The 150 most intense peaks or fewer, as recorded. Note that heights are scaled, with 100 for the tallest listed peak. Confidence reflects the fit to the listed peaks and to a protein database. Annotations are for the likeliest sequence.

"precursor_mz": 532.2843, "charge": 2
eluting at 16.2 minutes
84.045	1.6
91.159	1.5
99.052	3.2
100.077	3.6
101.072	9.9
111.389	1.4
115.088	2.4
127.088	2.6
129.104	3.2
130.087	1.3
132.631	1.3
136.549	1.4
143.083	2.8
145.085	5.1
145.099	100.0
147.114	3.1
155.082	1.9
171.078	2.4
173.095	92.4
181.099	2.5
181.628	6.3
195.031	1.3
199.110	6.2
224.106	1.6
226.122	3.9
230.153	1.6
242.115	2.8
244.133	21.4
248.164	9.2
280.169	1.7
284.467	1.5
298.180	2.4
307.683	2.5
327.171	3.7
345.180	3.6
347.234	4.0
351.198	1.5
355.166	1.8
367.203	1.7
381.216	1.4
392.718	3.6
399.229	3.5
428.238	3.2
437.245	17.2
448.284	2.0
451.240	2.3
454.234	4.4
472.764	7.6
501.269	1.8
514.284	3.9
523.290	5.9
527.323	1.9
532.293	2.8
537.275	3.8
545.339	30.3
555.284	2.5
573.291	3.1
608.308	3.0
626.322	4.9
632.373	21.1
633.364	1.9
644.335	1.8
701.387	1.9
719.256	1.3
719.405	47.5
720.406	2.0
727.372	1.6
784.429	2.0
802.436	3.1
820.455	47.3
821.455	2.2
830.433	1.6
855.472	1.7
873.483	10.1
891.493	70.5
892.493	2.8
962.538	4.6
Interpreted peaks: 147.114 (y1 +K), 248.164 (y2 +T), 347.234 (y3 +V), 448.284 (y4 +T), 545.339 (y5 +P), 632.373 (y6 +S), 719.405 (y7 +S), 820.455 (y8 +T), 891.493 (y9 +A), 962.538 (y10 +A), 173.095 (b2 +TA), 244.133 (b3 +A), 345.180 (b4 +T), 129.104 (y1-H2O), 130.087 (y1-NH3), 230.153 (y2-H2O), 527.323 (y5-H2O), 307.683 (y6-H2O++), 701.387 (y7-H2O), 351.198 (y7-H2O++), 802.436 (y8-H2O), 873.483 (y9-H2O), 437.245 (y9-H2O++), 472.764 (y10-H2O++), 155.082 (b2-H2O), 226.122 (b3-H2O), 327.171 (b4-H2O), 145.099 (a2), 523.290 (prec-H2O++), 532.293 (prec++), 115.088 (internal AA-CO), 143.083 (internal AA), 181.099 (internal PT-H2O), 199.110 (internal PT), 280.169 (internal PTV-H2O), 298.180 (internal PTV), 399.229 (internal PTVT), 720.406 (y7 isotope), 821.455 (y8 isotope), 892.493 (y9 isotope)
Rank 1: TAATSSPTVTK, probability 99%
Chemical formula: C44H78N12O18; Monoisotopic mass: 1062.5557 Da; Precursor error: -1.6 ppm; Observed mass: 1062.554 Da

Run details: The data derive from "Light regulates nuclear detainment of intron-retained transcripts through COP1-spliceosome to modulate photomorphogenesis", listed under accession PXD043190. Source species: Arabidopsis thaliana. Conditions of this sample: genotype: DCS1 overexpression (YFP tag); treatment: immunoprecipitation bait DCS1 (YFP tag). The protease used was trypsin. Instrument: Orbitrap Fusion; fragmentation: HCD.